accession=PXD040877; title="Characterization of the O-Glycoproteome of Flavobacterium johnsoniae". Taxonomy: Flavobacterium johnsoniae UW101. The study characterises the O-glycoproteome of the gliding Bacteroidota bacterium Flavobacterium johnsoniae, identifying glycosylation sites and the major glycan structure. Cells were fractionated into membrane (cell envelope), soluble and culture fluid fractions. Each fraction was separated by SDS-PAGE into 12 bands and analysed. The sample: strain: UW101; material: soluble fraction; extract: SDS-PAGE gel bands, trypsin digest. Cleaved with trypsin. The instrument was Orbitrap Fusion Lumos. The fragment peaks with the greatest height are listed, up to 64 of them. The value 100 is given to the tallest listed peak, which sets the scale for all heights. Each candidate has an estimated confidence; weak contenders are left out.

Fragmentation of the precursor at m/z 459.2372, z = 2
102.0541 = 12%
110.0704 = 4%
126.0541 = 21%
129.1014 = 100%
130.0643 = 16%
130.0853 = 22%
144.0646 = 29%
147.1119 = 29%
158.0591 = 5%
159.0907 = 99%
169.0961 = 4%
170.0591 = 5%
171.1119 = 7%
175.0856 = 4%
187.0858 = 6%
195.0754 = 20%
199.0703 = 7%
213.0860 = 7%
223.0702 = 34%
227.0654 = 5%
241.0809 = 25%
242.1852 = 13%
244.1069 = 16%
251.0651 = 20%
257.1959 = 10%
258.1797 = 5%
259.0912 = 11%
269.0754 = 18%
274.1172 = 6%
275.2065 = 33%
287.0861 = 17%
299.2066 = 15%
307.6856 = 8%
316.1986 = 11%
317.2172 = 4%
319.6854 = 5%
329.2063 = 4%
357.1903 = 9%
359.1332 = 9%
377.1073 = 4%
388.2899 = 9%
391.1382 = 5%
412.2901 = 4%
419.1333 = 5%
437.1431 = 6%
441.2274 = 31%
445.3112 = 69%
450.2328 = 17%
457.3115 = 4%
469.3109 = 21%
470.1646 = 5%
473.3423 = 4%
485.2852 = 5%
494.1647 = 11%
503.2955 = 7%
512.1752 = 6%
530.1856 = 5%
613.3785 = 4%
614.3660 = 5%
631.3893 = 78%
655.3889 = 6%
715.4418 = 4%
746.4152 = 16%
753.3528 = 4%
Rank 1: [+42.0106]-EDWGLKK [85%]
Chemical formula: C42H64N10O13 | Explained intensity: 68% | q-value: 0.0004 | Protein: Small ribosomal subunit protein bS6 (rpsF, A5FE77) | Species: Flavobacterium johnsoniae
Marked peaks: 102.0541: immonium E | 129.1014: y1-18 | 130.0853: y1-17 | 144.0646: a1 | 147.1119: y1 | 159.0907: immonium W | 171.1119: internal-GL | 242.1852: internal-LK | 244.1069: internal-WG | 257.1959: y2-18 | 258.1797: y2-17 | 259.0912: a2 | 269.0754: b2-18 | 275.2065: y2 | 287.0861: b2 | 299.2066: internal-GLK | 307.6856: y5-17^2 | 316.1986: y5^2 | 357.1903: internal-WGL | 359.1332: internal-DWG | 388.2899: y3 | 445.3112: y4 | 450.2328: parent-18^2 | 485.2852: internal-WGLK | 512.1752: b4-18 | 530.1856: b4 | 614.3660: y5-17 | 631.3893: y5 | 746.4152: y6 | 753.3528: b6-18